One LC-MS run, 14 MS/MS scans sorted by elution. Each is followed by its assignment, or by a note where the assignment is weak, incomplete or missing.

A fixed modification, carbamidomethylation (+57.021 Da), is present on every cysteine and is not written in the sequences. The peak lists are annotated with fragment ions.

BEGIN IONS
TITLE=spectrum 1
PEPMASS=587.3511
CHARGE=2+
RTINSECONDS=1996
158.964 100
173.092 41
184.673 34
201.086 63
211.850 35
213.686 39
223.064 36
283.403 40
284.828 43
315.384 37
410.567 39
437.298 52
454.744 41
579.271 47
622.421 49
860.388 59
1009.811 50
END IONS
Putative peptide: unidentified

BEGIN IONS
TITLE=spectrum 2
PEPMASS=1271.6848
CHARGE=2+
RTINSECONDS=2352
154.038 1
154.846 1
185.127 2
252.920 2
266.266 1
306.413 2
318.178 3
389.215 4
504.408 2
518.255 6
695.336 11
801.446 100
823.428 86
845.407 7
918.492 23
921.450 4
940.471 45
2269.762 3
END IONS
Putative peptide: no confident match

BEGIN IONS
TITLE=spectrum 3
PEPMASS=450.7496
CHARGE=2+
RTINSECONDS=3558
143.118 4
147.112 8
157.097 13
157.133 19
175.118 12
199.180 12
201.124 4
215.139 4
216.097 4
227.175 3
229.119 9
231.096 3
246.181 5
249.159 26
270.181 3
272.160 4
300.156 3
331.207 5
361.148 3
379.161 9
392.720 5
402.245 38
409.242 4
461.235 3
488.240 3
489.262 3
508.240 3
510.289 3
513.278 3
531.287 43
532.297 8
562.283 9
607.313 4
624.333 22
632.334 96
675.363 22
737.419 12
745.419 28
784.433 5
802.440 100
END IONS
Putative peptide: unknown
Seems to contain ions of: VGLTEAGVR (2+, m/z 451.26): b2 at 157.097, y1 at 175.118, b3 at 270.181, y3 at 331.207, y4 at 402.245, y5 at 531.287, y6 at 632.334, y7 at 745.419, y8 at 802.440

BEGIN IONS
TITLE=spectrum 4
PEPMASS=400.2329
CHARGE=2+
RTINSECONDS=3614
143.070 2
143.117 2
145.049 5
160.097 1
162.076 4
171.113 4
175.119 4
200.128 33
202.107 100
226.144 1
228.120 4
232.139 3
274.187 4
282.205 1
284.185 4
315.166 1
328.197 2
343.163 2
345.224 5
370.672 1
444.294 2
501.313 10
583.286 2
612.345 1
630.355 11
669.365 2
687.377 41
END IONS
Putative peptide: none found

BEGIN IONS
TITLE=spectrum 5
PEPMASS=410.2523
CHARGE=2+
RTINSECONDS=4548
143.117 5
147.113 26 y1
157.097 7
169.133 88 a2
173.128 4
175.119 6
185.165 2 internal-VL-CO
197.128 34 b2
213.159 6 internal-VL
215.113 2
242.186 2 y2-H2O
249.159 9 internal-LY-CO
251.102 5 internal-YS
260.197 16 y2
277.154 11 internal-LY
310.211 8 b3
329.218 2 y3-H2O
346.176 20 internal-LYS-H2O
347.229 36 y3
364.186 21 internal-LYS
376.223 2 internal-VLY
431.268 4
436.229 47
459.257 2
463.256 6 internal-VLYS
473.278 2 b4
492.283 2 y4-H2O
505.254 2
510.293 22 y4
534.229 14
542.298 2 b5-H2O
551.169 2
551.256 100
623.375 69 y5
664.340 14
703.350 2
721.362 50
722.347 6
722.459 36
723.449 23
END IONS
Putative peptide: PVLYSLK
ID confidence: moderate, 80%
Runners-up: anything else [very low, 20%]

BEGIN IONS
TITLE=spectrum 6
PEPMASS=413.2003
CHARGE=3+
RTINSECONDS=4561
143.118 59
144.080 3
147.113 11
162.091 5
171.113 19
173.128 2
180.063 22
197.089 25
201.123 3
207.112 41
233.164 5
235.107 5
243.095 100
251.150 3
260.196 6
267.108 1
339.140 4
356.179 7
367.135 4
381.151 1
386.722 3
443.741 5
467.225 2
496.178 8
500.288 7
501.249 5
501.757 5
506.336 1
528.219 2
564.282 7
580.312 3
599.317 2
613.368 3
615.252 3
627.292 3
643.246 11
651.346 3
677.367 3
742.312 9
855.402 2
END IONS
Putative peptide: none found

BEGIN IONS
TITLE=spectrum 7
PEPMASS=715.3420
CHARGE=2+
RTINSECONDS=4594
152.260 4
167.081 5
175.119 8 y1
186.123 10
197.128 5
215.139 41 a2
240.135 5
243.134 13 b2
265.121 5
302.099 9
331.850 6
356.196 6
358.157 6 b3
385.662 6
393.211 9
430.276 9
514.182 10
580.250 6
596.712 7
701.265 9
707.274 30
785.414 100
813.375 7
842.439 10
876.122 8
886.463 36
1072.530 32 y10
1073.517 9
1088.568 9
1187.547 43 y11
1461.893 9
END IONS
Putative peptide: LEDMAAAYTAFAR
ID confidence: low, 50%
Runners-up: anything else [low, 50%]

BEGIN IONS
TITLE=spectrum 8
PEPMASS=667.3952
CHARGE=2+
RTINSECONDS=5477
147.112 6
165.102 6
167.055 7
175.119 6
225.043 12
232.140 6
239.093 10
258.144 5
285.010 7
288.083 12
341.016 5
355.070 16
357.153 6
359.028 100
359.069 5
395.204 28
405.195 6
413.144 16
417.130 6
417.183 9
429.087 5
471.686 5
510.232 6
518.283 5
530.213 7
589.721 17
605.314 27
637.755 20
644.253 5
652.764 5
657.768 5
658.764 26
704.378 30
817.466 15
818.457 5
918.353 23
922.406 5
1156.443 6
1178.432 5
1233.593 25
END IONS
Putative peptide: unknown

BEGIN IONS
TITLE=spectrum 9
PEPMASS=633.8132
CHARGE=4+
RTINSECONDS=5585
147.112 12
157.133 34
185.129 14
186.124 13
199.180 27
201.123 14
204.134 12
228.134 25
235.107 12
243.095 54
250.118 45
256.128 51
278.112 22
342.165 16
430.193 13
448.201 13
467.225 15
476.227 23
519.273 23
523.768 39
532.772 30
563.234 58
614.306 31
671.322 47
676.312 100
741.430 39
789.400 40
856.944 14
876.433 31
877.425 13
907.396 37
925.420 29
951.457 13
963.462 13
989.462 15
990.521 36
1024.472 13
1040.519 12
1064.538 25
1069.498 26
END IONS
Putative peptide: unknown

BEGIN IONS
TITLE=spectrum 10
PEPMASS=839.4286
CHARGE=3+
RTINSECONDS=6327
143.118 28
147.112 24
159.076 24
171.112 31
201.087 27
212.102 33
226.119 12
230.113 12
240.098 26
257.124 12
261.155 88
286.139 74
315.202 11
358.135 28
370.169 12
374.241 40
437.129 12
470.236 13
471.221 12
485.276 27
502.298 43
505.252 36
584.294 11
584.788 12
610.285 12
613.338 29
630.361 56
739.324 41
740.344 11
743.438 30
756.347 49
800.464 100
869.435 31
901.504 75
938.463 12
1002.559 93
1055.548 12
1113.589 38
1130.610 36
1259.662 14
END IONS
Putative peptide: no peptide assigned

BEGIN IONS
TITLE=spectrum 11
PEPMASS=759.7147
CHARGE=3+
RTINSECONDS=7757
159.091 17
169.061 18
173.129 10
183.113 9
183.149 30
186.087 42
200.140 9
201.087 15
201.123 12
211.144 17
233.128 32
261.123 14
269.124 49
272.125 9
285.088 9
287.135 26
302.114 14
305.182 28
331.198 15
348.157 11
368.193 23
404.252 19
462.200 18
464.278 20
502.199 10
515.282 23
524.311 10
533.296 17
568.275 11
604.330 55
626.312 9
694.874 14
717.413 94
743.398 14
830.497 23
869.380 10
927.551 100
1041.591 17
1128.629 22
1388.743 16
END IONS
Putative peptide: no reliable match

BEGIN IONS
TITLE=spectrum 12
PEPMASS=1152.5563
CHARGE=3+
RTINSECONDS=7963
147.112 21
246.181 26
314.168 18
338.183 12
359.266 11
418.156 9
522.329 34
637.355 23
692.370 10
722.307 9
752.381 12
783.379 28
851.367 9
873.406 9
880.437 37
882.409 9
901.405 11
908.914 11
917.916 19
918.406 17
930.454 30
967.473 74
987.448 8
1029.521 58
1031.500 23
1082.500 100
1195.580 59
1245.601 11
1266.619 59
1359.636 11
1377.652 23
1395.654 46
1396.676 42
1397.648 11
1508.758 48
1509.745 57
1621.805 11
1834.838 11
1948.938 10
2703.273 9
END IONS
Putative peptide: no peptide assigned

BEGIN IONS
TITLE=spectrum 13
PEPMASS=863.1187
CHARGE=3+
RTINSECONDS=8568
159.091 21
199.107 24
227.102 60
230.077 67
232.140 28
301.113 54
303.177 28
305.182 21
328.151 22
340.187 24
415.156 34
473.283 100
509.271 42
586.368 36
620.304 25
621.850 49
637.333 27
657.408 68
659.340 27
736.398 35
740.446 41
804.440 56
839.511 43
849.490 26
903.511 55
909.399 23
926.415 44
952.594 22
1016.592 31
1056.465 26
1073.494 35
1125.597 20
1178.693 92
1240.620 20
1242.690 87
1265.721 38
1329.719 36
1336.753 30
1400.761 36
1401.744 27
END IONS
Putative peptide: no reliable match
Seems to contain ions of: ATSAGVAVAASNGTWDFELVQGFTGK (3+, m/z 862.09): y3 at 305.182, y5 at 509.271, y6 at 637.333, y7 at 736.398, y10 at 1125.597, y11 at 1240.620

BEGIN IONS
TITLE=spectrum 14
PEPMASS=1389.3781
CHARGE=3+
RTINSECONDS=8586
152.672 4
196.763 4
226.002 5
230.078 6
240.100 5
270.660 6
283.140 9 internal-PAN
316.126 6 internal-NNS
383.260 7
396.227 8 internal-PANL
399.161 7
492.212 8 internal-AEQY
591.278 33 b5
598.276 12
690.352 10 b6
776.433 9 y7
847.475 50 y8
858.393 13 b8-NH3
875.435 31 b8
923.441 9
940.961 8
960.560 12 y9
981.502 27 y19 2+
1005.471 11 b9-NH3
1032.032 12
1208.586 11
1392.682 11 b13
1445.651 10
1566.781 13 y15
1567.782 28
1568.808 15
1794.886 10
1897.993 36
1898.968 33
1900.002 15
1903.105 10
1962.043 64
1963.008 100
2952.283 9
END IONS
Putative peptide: VAEQYVNAFGELAATNNSIIVPANLSDM[Oxidation]SGLIASAMQIVK
ID confidence: low, 60%
Runners-up: anything else [low, 40%]

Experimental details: The protease used was trypsin. Fragment ions were generated by HCD.